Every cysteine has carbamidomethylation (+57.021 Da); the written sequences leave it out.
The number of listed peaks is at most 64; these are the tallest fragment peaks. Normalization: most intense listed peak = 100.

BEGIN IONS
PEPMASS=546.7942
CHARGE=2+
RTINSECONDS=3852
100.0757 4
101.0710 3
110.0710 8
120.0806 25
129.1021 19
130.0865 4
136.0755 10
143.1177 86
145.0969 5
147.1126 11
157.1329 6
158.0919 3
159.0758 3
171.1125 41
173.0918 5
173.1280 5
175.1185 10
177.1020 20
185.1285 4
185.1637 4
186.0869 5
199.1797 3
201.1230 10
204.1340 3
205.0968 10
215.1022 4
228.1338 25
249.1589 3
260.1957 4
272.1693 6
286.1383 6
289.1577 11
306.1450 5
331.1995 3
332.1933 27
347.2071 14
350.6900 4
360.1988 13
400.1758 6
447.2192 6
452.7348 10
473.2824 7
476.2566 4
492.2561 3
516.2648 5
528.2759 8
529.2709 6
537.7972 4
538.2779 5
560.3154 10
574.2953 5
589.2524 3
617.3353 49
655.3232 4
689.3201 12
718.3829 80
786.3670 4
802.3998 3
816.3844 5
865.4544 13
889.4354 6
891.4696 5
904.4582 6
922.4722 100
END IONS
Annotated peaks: 175.1185: y(1) +R; 289.1577: y(3) +GG; 360.1988: y(4) +A; 473.2824: y(5) +L; 560.3154: y(6) +S; 617.3353: y(7) +G; 718.3829: y(8) +T; 865.4544: y(9) +F; 922.4722: y(10) +G; 171.1125: b(2) +AV; 228.1338: b(3) +G; 158.0919: y(1)-NH3; 350.6900: y(8)-H2O++; 904.4582: y(10)-H2O; 452.7348: y(10)-H2O++; 143.1177: a(2); 538.2779: precursor-NH3++; 157.1329: int. LA-CO; 159.0758: int. TG; 173.1280: int. SL-CO; 177.1020: int. GF-CO; 185.1285: int. LA; 186.0869: int. AGG; 201.1230: int. SL; 205.0968: int. GF; 306.1450: int. GFT; 120.0806: immonium F
Peptide call: AVGFTGSLAGGR
Match probability: 99%
PTMs: none
Elemental formula: C47H77N15O15
Monoisotopic mass: 1091.5724 Da
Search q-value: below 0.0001
Measured neutral mass: 1091.574 Da
Order not fixed by the main ion series: A1-V2

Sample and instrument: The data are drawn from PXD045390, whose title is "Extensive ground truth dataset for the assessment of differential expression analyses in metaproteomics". Proteolytic enzyme: trypsin. Mass spectrometer: Orbitrap Exploris 480. Fragmentation method: HCD.